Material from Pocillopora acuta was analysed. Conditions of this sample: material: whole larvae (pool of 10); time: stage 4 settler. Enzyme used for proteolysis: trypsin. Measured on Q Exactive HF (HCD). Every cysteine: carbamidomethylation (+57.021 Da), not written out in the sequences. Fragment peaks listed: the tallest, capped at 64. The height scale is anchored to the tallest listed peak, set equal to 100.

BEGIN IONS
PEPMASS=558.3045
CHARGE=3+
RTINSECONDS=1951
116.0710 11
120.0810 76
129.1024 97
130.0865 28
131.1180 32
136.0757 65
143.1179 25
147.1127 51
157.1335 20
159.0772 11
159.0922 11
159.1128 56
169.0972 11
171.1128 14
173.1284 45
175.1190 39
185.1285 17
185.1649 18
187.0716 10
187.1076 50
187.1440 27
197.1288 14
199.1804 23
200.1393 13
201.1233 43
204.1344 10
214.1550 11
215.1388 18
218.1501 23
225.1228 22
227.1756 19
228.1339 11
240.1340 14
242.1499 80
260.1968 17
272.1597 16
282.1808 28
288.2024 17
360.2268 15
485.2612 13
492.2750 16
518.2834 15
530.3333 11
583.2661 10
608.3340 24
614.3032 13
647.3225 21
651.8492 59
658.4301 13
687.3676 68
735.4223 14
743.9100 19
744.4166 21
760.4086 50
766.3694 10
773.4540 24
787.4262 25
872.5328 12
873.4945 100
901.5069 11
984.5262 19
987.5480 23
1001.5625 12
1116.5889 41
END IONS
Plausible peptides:
  VSLASVEDVDKAVAAAK - probable, 90%
Modifications: none
Chemical formula: C72H125N19O26
Explained intensity: 43%
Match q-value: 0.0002
Neutral mass: 1671.892 Da
Stretches of unproven order: D8-V9, A12-V13
Fragment annotation: 129.1024 y1-H2O, 130.0865 y1-NH3, 147.1127 y1, 159.1128 a2, 169.0972 b2-H2O, 187.1076 b2, 200.1393 y2-H2O, 201.1233 y2-NH3, 218.1501 y2, 272.1597 y3-NH3, 282.1808 b3-H2O, 360.2268 y4, 530.3333 y6, 608.3340 y12^2, 651.8492 y13^2, 658.4301 y7, 687.3676 y14^2, 743.9100 y15^2, 744.4166 y15^2+i, 773.4540 y8, 787.4262 y16^2, 987.5480 y10, 1116.5889 y11
Likely also present: IQILEEELK (2+), giving 242.1499 b2, 260.1968 y2, 518.2834 y4, 647.3225 y5, 760.4086 y6, 873.4945 y7